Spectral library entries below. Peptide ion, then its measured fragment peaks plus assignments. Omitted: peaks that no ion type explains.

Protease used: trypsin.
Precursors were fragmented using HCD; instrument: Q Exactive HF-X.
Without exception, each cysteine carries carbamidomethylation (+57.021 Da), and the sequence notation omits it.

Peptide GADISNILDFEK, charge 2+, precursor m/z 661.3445
101.073 ... 27 a2
102.057 ... 23 E immonium
120.083 ... 53 F immonium
129.068 ... 38 b2
129.104 ... 38 y1-H2O
130.088 ... 21 y1-NH3
147.115 ... 34 y1
244.096 ... 87 b3
276.160 ... 9 y2
315.172 ... 11 internal-ISN
423.230 ... 26 y3
538.259 ... 32 y4
651.344 ... 40 y5
764.433 ... 17 y6
878.473 ... 29 y7
965.507 ... 100 y8
1078.585 ... 14 y9
1193.619 ... 9 y10
How sure: 0.99

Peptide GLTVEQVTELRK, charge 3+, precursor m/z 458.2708
101.073 ... 7 Q immonium
102.057 ... 3 E immonium
129.104 ... 46 y1-H2O
130.088 ... 7 y1-NH3
143.120 ... 100 a2
147.115 ... 15 y1
171.115 ... 23 b2
173.131 ... 56 internal-TV-CO
183.115 ... 5 internal-TV-H2O
201.126 ... 28 internal-TV
215.142 ... 4 internal-LT
228.138 ... 6 internal-QV
229.122 ... 6 internal-VE
240.101 ... 8 internal-EQ-H2O
254.154 ... 4 b3-H2O
258.112 ... 9 internal-EQ
272.164 ... 5 b3
323.701 ... 6 y5^2
330.173 ... 4 internal-TVE
353.224 ... 4 b4-H2O
357.181 ... 5 internal-VEQ
416.304 ... 14 y3
428.264 ... 5 y7-H2O^2
428.757 ... 7 y7-NH3^2
437.269 ... 5 y7^2
452.267 ... 9 p-H2O^3
492.784 ... 18 y8-H2O^2
501.789 ... 20 y8^2
545.348 ... 15 y4
551.325 ... 14 y9^2
601.850 ... 24 y10^2
610.328 ... 10 b6-H2O
646.397 ... 43 y5
745.466 ... 21 y6
873.527 ... 13 y7
1002.569 ... 20 y8
How sure: 0.99